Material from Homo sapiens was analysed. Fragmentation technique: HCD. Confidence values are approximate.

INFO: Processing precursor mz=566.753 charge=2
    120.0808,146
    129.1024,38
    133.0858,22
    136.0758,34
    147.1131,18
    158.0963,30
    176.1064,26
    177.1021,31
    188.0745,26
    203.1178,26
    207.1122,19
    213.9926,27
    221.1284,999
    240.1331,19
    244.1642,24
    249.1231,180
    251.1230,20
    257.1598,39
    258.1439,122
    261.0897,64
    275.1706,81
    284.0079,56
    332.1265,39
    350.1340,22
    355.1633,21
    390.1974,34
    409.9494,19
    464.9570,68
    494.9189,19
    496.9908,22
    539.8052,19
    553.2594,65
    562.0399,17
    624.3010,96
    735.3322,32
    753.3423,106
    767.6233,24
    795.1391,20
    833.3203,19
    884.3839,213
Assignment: TFMEAYDQK [99%]
Molecular formula: C50H73N11O17S; Intensity explained: 80%; Protein: Ribosomal RNA-processing protein 7 homolog A (RRP7A, Q9Y3A4); Residues whose order the peaks leave open: T1-F2
Assignments:
immonium F	120.0808
y1-18	129.1024
immonium Y	136.0758
y1	147.1131
a2	221.1284
b2	249.1231
y2-18	257.1598
y2-17	258.1439
internal ME	261.0897
y2	275.1706
internal MEA	332.1265
internal AYD	350.1340
y3	390.1974
y4	553.2594
y5	624.3010
y6-18	735.3322
y6	753.3423
y7	884.3839